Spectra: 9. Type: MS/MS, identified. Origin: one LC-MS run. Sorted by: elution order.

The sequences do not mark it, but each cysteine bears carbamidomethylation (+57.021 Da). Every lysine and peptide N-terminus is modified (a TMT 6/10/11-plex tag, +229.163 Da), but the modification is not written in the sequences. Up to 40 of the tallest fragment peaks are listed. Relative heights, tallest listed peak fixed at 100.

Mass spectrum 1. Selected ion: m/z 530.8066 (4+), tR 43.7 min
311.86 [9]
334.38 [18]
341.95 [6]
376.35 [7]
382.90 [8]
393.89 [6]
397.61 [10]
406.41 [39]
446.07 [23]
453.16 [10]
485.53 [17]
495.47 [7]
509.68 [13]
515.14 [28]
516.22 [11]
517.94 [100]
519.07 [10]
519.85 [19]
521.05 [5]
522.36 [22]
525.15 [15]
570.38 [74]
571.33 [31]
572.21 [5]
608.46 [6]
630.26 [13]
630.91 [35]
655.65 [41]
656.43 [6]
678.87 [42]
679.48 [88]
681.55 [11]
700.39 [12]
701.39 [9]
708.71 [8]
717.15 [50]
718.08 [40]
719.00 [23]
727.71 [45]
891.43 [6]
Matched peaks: {"376.35": "y1 +K", "406.41": "y5++", "630.26": "y9++", "678.87": "y10++ +P", "453.16": "y10+++", "727.71": "y11++ +P", "485.53": "y11+++", "517.94": "y12+++ +P", "570.38": "b3 +LLN", "334.38": "b4++ +P", "655.65": "b10++", "571.33": "b3 13C"}
Peptide call: LLNPPPPVHDPNHSK (confidence 90%)
PTMs: only the fixed ones
Chemical formula: C91[13C]8H156N24[15N]2O25
Order taken from the database: L1-N3, P7-D10, P11-S14

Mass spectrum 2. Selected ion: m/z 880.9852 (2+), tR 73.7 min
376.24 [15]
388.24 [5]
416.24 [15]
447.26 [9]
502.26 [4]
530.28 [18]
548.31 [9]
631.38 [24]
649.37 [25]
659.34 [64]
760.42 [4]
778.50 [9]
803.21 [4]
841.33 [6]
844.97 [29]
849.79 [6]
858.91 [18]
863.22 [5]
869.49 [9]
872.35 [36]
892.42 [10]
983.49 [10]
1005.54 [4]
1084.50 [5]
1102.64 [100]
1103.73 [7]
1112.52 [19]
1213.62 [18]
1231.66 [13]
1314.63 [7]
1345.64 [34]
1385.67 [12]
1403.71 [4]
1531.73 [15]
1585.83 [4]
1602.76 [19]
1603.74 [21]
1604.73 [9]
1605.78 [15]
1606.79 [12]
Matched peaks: {"376.24": "y1 +K", "447.26": "y2 +A", "548.31": "y3 +T", "649.37": "y4 +T", "778.50": "y5 +E", "892.42": "y6 +N", "1005.54": "y7 +L", "1102.64": "y8 +P", "1231.66": "y9 +E", "1345.64": "y10 +N", "416.24": "b1 +W", "530.28": "b2 +N", "659.34": "b3 +E", "869.49": "b5 +PL", "983.49": "b6 +N", "1112.52": "b7 +E", "1213.62": "b8 +T", "1314.63": "b9 +T", "1385.67": "b10 +A", "760.42": "y5-H2O", "388.24": "a1", "502.26": "a2", "631.38": "a3 or y4-H2O", "872.35": "parent-H2O++", "1103.73": "y8 13C"}
Peptide call: WNEPLNETTAK (confidence 99%)
PTMs: only the fixed ones
Chemical formula: C73[13C]8H127N17[15N]2O24
Order taken from the database: none

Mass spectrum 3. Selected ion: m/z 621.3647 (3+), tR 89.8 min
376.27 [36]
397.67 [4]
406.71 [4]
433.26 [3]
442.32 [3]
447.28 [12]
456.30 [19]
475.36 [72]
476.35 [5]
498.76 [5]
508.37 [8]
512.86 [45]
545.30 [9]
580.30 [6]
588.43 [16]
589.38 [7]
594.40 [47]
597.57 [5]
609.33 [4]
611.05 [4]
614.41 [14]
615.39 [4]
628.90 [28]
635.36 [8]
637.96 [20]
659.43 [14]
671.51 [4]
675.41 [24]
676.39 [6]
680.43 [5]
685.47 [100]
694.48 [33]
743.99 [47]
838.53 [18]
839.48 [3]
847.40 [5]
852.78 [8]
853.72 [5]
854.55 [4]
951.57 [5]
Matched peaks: {"376.27": "y1 +K", "475.36": "y2 +V", "588.43": "y3 +L", "675.41": "y4 +S", "838.53": "y5 +Y", "951.57": "y6 +L", "406.71": "b6++", "456.30": "b7++ +V", "512.86": "b8++ +L", "594.40": "b9++ +Y", "637.96": "b10++ +S", "694.48": "b11++ +L", "743.99": "b12++ +V", "397.67": "b6-H2O++", "447.28": "b7-H2O++", "628.90": "b10-H2O++", "685.47": "b11-H2O++", "589.38": "y3 13C", "676.39": "y4 13C", "839.48": "y5 13C"}
Peptide call: AEHSGTVLYSLVK (confidence 99%)
PTMs: only the fixed ones
Chemical formula: C79[13C]8H142N18[15N]2O24
Order taken from the database: A1-T6

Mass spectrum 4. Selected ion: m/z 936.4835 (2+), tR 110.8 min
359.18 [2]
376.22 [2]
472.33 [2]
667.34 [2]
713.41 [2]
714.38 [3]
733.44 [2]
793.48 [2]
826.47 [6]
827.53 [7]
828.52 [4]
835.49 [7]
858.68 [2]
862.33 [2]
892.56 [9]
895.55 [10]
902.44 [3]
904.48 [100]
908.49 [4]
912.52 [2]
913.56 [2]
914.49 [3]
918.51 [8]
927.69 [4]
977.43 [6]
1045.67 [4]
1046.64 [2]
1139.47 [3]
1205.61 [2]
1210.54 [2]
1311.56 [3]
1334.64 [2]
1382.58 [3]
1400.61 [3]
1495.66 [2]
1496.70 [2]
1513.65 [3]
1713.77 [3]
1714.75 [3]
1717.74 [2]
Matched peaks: {"376.22": "y1 +K", "793.48": "y5", "1139.47": "y7 +CW", "1210.54": "y8 +A", "1311.56": "y9 +T", "1382.58": "y10 +A", "1495.66": "y11 +L", "733.44": "b5", "1496.70": "b11", "359.18": "y1-NH3", "472.33": "b2-H2O", "1205.61": "b9-H2O"}
Peptide call: M(ox)LATACWSGLCK (confidence 90%)
PTMs: oxidation on M1
Chemical formula: C75[13C]8H136N18[15N]2O22S3
Order taken from the database: C6-W7, S8-C11

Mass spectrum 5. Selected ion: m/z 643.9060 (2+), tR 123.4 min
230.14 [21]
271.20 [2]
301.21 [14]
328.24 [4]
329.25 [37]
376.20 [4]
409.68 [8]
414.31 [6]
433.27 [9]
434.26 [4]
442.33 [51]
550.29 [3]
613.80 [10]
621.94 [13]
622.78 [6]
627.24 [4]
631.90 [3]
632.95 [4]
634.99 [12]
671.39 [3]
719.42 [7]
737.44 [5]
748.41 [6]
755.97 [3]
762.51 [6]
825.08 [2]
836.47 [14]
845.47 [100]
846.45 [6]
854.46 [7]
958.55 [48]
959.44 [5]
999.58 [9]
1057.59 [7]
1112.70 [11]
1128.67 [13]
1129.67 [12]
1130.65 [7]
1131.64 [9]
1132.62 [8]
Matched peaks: {"550.29": "y4", "748.41": "y6 +PT", "845.47": "y7 +P", "958.55": "y8 +L", "329.25": "b1 +V", "442.33": "b2 +L", "737.44": "b5 +PPT", "836.47": "b6 +V", "999.58": "b7 +Y", "1112.70": "b8 +L", "271.20": "y2-NH3", "433.27": "y3-H2O", "719.42": "b5-H2O", "301.21": "a1", "414.31": "a2", "634.99": "parent-H2O++", "846.45": "y7 13C", "959.44": "y8 13C"}
Peptide call: VLPPTVYLR (confidence 99%)
PTMs: only the fixed ones
Chemical formula: C59[13C]4H104N13[15N]O14
Order taken from the database: P4-T5

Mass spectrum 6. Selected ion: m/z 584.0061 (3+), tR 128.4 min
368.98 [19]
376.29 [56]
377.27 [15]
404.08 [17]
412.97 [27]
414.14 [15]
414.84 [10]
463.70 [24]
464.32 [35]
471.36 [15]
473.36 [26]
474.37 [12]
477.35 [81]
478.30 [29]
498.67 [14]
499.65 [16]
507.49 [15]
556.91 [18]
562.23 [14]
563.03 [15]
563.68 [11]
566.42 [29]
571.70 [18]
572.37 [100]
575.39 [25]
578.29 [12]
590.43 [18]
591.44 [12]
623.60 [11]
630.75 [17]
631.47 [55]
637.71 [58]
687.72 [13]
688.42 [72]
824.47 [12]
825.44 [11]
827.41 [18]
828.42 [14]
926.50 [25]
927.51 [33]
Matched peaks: {"376.29": "y1 +K", "477.35": "y2 +T", "590.43": "y3 +L", "824.47": "y5 +SM(ox)", "412.97": "y5++", "471.36": "b2 +QI", "827.41": "b5 +PCV", "926.50": "b6 +V", "463.70": "b6++", "507.49": "b7++ +S", "637.71": "b9++ +M(ox)L", "631.47": "y9-H2O++", "578.29": "parent-H2O+++", "377.27": "y1 13C", "478.30": "y2 13C"}
Peptide call: QIPCVVSM(ox)LTK (confidence 99%)
PTMs: oxidation on M8
Chemical formula: C71[13C]8H138N16[15N]2O21S2
Order taken from the database: Q1-I2, P3-V5

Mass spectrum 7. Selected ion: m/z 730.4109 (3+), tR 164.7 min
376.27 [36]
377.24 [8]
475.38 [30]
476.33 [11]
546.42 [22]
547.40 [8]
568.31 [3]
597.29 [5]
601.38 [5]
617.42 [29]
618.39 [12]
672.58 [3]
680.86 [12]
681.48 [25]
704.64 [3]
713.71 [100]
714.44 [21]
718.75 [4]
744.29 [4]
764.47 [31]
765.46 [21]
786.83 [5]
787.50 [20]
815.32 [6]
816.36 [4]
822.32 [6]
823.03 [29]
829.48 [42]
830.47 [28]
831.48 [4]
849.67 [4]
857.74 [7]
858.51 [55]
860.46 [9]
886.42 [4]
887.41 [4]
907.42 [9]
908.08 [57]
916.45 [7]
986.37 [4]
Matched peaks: {"376.27": "y1 +K", "475.38": "y2 +V", "546.42": "y3 +A", "617.42": "y4 +A", "764.47": "y5 +F", "680.86": "y11++", "829.48": "b5", "713.71": "b11++", "907.42": "b15++", "377.24": "y1 13C", "476.33": "y2 13C", "547.40": "y3 13C", "618.39": "y4 13C", "830.47": "b5 13C"}
Peptide call: NCIIVPNGDNVFAAVK (confidence 90%)
PTMs: only the fixed ones
Chemical formula: C92[13C]8H163N23[15N]2O27S
Order taken from the database: N1-V5, P6-V11

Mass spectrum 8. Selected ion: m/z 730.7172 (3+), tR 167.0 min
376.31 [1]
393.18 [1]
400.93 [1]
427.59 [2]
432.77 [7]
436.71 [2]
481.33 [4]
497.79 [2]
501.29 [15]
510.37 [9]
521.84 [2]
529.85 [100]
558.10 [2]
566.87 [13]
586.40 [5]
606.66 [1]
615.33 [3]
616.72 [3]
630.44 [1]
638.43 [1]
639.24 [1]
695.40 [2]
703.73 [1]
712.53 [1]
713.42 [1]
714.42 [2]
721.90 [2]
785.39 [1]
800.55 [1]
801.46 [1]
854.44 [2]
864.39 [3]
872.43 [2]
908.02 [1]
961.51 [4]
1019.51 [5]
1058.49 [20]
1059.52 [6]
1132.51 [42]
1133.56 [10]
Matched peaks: {"864.39": "y8", "432.77": "y8++", "961.51": "y9 +P", "481.33": "y9++", "1058.49": "y10 +P", "529.85": "y10++", "586.40": "y11++ +L", "785.39": "b5", "872.43": "b6 +S", "436.71": "b6++", "1019.51": "b7 +F", "510.37": "b7++", "1132.51": "b8 +L", "566.87": "b8++", "615.33": "b9++ +P", "854.44": "b6-H2O", "1059.52": "y10 13C", "1133.56": "b8 13C"}
Peptide call: SAPWNSFLPPPPPM(ox)PGPR (confidence 90%)
PTMs: oxidation on M14
Chemical formula: C100[13C]4H153N24[15N]O25S
Order taken from the database: S1-N5, P11-R18

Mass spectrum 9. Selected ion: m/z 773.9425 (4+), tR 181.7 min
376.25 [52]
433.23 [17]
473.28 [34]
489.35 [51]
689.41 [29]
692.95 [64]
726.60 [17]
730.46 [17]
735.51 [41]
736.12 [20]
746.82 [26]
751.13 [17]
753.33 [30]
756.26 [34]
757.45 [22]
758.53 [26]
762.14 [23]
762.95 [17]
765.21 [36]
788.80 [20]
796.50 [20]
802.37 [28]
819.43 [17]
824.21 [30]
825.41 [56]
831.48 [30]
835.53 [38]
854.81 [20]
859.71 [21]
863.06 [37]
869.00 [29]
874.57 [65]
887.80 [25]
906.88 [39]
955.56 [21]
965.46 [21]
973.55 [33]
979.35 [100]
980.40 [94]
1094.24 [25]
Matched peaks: {"376.25": "y1 +K", "489.35": "y2 +I", "689.41": "y4 +SL", "692.95": "b16+++", "735.51": "b17+++ +Q", "802.37": "b19+++ +LS", "831.48": "b20+++ +S", "869.00": "b21+++ +L", "758.53": "y5-H2O"}
Peptide call: FFRPENITVSSRPSVEQLSSLIK (confidence 85%); another sequence or form (confidence 15%)
PTMs: only the fixed ones
Chemical formula: C134[13C]8H232N34[15N]2O40
Order taken from the database: F1-E16, L18-S19

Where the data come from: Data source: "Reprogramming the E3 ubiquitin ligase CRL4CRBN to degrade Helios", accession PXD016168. Taxonomy: Homo sapiens. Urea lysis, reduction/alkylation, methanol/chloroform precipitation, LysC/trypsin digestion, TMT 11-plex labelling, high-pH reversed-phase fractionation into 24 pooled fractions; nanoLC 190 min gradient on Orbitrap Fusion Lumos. The sample: run type: fraction series; strain: Jurkat; material: cells; health: T-cell acute lymphoblastic leukemia cell line; time: 4 hours; tmt channels: vehicle (DMSO) x3, ALV1 1 µM, ALV2 1 µM; fraction: 4. Proteolysis was carried out with trypsin. Fragment spectra were generated by CID and measured on Orbitrap Fusion Lumos. MS2 resolution: low (0.5 m/z tolerance).